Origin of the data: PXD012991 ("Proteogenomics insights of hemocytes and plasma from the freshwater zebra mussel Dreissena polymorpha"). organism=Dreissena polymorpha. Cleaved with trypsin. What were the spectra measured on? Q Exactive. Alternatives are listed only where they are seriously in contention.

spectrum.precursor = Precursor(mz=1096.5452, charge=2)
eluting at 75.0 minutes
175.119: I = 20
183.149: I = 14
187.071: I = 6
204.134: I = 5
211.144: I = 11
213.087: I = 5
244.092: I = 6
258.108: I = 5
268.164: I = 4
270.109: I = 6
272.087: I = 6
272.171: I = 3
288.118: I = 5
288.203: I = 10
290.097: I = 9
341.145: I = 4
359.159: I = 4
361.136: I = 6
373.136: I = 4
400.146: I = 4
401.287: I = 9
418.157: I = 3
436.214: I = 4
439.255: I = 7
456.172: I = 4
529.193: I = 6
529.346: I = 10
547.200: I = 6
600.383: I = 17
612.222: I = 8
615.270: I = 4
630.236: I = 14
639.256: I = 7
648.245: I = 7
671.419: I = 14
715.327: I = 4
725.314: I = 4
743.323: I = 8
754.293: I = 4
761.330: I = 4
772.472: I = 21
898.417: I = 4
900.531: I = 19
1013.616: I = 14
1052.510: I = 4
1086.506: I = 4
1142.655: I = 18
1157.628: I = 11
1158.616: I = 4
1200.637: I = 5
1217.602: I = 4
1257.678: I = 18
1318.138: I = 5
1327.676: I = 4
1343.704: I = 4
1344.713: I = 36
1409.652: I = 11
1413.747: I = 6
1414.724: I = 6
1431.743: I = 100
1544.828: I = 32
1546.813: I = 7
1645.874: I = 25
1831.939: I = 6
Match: SSDAGETISSDELQTAAQIIR
P(correct): 90%
Chemical formula: C89H150N26O38; Share of listed intensity explained: 76%; Bond coverage: 18 of 20; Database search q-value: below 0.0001; Residues the ladder does not order: S1-D3
Matched peaks:
175.119,y1
288.203,y2
401.287,y3
529.346,y4
600.383,y5
671.419,y6
772.472,y7
900.531,y8
1013.616,y9
1142.655,y10
1257.678,y11
1344.713,y12
1431.743,y13
1544.828,y14
1645.874,y15
1831.939,y17
290.097,b3
361.136,b4
418.157,b5
547.200,b6
648.245,b7
761.330,b8
1327.676,y12-NH3
1414.724,y13-NH3
272.087,b3-H2O
400.146,b5-H2O
529.193,b6-H2O
630.236,b7-H2O
743.323,b8-H2O
187.071,internal DA
244.092,internal DAG
258.108,internal AGE
270.109,internal GET-H2O
288.118,internal GET
359.159,internal AGET
373.136,internal DAGE